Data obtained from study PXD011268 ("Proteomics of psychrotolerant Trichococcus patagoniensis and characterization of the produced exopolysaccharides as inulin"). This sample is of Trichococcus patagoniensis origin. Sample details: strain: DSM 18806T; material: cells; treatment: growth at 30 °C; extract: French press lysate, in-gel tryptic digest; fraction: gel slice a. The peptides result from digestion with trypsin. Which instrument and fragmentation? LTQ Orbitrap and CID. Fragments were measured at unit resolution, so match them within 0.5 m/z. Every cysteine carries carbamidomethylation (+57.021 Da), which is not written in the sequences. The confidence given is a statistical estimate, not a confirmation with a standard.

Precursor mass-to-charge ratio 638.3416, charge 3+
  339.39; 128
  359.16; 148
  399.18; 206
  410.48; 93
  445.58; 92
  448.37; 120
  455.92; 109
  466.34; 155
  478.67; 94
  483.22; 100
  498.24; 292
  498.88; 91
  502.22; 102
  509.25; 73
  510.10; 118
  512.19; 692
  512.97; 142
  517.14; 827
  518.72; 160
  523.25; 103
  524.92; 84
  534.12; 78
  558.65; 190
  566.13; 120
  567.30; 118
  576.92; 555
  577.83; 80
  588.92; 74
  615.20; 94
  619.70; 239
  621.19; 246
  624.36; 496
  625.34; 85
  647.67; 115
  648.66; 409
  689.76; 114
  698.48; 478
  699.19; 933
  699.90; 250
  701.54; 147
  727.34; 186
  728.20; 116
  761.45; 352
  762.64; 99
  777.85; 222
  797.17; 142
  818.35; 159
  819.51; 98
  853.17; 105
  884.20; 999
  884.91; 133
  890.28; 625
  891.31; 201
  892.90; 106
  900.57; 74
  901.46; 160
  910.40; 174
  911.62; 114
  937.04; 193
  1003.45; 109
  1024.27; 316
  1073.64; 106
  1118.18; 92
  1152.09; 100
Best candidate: KAEHTDDIIELMGTVLK
Conf.: 99%
Modifications: none
Chemical formula: C83H141N21O28S
Monoisotopic mass: 1911.9976 Da
Mass error: +2.8 ppm
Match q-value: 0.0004
From protein: DhaL domain-containing protein (C8U37_12628, A0A2T5IAE7)
Position in protein: 147-163
Protein's organism: Trichococcus patagoniensis
Stretches of unproven order: A2-D7, L11-M12, V15-L16
Matched peaks: 884.20 b16²⁺, 699.19 b12²⁺, 517.14 y5, 512.19 b9²⁺, 890.28 y8, 576.92 b10²⁺, 624.36 b11-H2O²⁺, 761.45 y7, 777.85 b14²⁺, 399.18 b7²⁺, 891.31 y8+i, 727.34 b13²⁺, 910.40 b8, 466.34 b4 or b12³⁺, 359.16 y3, 797.17 b7, 1003.45 y9, 455.92 b8²⁺, 892.90 y16²⁺, 502.22 y9²⁺, 762.64 y7+i